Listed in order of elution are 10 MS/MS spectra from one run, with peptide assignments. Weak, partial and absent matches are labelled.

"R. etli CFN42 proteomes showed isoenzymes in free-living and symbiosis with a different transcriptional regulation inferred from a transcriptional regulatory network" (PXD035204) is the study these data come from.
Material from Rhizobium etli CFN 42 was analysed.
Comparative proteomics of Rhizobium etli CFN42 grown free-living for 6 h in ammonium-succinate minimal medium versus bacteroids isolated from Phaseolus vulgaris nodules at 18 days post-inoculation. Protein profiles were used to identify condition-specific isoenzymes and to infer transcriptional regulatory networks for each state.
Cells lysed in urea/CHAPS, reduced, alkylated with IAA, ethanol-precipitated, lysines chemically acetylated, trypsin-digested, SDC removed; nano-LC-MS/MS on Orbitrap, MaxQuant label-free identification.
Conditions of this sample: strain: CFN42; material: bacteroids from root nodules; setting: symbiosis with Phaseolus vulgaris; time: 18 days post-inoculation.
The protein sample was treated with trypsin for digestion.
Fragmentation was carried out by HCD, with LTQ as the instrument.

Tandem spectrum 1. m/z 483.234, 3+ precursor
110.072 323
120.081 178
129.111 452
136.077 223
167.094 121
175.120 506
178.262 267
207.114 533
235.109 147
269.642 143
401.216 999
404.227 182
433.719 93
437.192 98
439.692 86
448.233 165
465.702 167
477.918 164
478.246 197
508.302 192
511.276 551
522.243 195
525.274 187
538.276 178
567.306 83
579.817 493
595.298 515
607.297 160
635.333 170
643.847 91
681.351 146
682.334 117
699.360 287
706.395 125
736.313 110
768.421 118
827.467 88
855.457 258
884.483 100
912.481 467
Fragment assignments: a2 207.114, y1 175.120, Imm-H 110.072, y9^2 522.243, Imm-F 120.081, y8^2 465.702, y11^2 607.297, b2 235.109, y6 736.313, y7^2 437.192
Top hit: SFAVLGHDGDHHR (prob. 0.99)
Share of listed intensity explained: 25%
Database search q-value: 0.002
Specificity: one end was not made by the enzyme

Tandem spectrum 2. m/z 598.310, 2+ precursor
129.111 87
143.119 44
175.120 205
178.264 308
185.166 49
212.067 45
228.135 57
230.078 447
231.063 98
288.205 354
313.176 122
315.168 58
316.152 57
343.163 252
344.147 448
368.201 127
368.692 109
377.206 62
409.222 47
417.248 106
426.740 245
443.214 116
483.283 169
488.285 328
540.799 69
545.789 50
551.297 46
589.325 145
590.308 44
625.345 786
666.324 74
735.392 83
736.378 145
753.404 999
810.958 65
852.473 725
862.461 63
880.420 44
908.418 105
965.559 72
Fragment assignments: y6 753.404, y5 625.345, y7 852.473, b3 344.147, y2 288.205, y4 488.285, y7^2 426.740, y1 175.120, y8^2 483.283, y6-17 736.378, y6-18^2 368.201, y5^2 313.176, b4 443.214, y6-17^2 368.692, y3 417.248, b8 908.418, b2 231.063, y6-18 735.392, y8 965.559, y9^2 540.799, y6^2 377.206, VQ internal 228.135, a3 316.152, a8 880.420
Top hit: DN[+0.9840]IVQHAELR (prob. 0.99)
Share of listed intensity explained: 76%
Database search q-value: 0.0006

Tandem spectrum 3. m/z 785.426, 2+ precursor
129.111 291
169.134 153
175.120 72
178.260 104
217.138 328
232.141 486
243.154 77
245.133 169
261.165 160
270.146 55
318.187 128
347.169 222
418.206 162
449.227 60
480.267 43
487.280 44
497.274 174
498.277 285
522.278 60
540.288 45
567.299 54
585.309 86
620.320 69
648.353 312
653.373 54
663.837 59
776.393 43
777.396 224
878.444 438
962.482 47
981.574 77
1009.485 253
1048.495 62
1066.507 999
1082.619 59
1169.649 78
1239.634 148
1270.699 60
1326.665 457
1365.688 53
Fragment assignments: b13-18 1239.634, y1 175.120
Top hit: EGITSTGAQTVLVHR as its M+1 isotope (prob. 0.40) or something unlisted (prob. 0.60)

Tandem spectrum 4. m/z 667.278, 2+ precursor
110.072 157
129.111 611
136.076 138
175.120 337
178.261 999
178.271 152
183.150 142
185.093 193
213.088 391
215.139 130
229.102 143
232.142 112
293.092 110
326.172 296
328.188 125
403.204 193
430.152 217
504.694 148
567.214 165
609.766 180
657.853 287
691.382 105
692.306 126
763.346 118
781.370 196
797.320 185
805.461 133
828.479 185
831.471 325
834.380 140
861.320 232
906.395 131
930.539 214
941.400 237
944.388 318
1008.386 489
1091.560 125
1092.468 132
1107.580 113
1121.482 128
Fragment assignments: y7 1008.386, b2 213.088, y7-64 944.388, b3 326.172, y6 861.320, y3 430.152, a2 185.093, y6-64 797.320, y9^2 609.766, y4 567.214, Imm-H 110.072, y7^2 504.694, y2 293.092
Top hit: DPIFFM[+15.9949]HHC[+57.0215]N (prob. 0.99)
Share of listed intensity explained: 35%
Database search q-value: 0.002
Specificity: one end was not made by the enzyme

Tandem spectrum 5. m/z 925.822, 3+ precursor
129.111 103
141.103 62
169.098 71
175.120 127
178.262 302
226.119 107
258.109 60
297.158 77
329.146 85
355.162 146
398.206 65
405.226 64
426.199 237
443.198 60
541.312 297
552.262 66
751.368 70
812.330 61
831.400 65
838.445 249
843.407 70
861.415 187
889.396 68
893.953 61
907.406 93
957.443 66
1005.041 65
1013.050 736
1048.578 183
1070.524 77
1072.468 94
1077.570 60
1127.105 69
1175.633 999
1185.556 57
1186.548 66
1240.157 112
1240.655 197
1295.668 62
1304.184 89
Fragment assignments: y23^2 1175.633, y20^2 1013.050, y5 541.312, y8 838.445, b4 426.199, y24^2 isotope 1240.655, y10 1048.578, PQQ[+0.9840] internal 355.162, y1 175.120, y24^2 1240.157, PQ internal 226.119, y25^2 1304.184, b3 297.158, b2 169.098, b7 751.368, y22^2 1127.105, a4 398.206, a2 141.103, y25-17^2 1295.668, QQ[+0.9840] internal 258.109, y21^2 1077.570
Top hit: APQQ[+0.9840]PVEPPQRPAASTAPIPAEPPTAR (prob. 0.90)
Share of listed intensity explained: 70%
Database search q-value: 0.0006

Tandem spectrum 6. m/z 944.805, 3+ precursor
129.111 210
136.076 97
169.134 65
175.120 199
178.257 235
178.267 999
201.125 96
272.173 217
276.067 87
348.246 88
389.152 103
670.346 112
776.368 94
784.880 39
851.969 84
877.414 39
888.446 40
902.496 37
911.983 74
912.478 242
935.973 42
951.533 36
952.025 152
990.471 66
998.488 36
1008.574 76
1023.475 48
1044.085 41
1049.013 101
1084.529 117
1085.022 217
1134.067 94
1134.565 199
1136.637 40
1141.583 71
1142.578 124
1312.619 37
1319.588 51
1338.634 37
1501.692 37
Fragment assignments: y19^2 isotope 1085.022, y20^2 isotope 1134.565, y1 175.120, y19^2 1084.529, y11^2 670.346, y18^2 1049.013, Imm-Y 136.076, b2 201.125, y13-17^2 776.368, y20^2 1134.067, y13^2 784.880, y17^2 998.488
Top hit: SLSYLVATAQLDNDAVTEHENEVRR as its M+2 isotope (prob. 0.90)
Share of listed intensity explained: 29%
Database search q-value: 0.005

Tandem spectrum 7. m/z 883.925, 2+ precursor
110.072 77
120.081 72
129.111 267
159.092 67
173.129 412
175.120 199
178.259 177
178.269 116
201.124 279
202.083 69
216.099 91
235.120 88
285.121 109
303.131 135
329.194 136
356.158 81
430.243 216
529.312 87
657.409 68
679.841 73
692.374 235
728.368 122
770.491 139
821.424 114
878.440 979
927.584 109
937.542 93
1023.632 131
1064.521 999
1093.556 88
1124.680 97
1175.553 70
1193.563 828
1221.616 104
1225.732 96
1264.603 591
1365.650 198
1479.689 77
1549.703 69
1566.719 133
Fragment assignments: y9 1064.521, y8 878.440, y10 1193.563, y11 1264.603, a2 173.129, b2 201.124, y6 692.374, y4 430.243, y1 175.120, y12 1365.650, y3 329.194, SNT internal 303.131, y14 1566.719, y7 821.424, SNT-18 internal 285.121, NT internal 216.099, y5 529.312, y13 1479.689, y10-18 1175.553, SN internal 202.083, y14-17 1549.703, Imm-W 159.092
Top hit: SISNTAEWGEYVTGPR (prob. 0.99)
Share of listed intensity explained: 75%
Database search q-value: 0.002
Specificity: one end was not made by the enzyme

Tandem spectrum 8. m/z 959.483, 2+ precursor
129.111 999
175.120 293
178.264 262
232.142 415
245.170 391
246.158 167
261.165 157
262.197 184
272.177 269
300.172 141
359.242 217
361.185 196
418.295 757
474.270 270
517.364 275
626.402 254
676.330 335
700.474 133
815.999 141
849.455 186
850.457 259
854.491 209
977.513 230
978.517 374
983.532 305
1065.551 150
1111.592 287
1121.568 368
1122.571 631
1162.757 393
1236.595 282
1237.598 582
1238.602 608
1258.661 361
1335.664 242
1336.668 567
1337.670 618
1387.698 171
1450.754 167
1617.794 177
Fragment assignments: y11 1258.661, y9 983.532, y1 175.120, y10 1111.592, a2 272.177, y6 626.402, y3 359.242, y8 854.491, y14 1617.794, y12 1387.698, y2 246.158, b2 300.172
Top hit: WLTEEFQENNPAVIAR as its M+1 isotope (prob. 0.99)
Share of listed intensity explained: 22%
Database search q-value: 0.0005

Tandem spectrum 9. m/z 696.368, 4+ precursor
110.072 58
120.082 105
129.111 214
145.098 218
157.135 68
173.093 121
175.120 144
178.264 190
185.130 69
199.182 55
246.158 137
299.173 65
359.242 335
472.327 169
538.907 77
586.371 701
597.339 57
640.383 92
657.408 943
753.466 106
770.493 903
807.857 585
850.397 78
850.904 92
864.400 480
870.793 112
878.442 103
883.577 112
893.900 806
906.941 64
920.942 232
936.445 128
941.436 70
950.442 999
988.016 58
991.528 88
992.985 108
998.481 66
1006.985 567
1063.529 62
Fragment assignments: b18^2 950.442, y6 657.408, y7 770.493, b17^2 893.900, y5 586.371, b19^2 1006.985, y3 359.242, a2 145.098, y4 472.327, y1 175.120, y2 246.158, b2 173.093, y24^3 870.793, y8 883.577, y7-17 753.466, Imm-F 120.082, y6-17 640.383, b18-18^2 941.436, IA internal 185.130, IA-28 internal 157.135, IAN internal 299.173, b20^2 1063.529, Imm-H 110.072
Top hit: TAPGFHSTAFSEHGPFDLIIANILAR (prob. 0.90)
Share of listed intensity explained: 72%
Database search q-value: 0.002

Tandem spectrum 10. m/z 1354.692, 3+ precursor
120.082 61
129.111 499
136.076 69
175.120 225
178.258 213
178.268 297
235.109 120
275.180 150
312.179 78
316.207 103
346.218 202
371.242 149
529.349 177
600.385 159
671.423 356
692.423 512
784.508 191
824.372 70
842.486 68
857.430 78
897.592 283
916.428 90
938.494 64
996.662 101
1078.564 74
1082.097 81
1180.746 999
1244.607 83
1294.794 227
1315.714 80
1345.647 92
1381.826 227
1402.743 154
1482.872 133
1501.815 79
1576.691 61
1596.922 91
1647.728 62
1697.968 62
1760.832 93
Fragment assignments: y12 1180.746, y7 671.423, y9 897.592, y13 1294.794, y14 1381.826, y1 175.120, y8 784.508, y5 529.349, y6 600.385, y15 1482.872, b2 235.109, y10 996.662, b17 1760.832, y16 1596.922, b18^2 916.428, b16^2 824.372, Imm-Y 136.076, b16 1647.728, y17 1697.968, Imm-F 120.082, b15 1576.691
Top hit: YAVEGTDFDLGHGDVAIAAITSC[+57.0215]TNTSNPSVLIAAGLLAR as its M+1 isotope (prob. 0.90)
Share of listed intensity explained: 56%
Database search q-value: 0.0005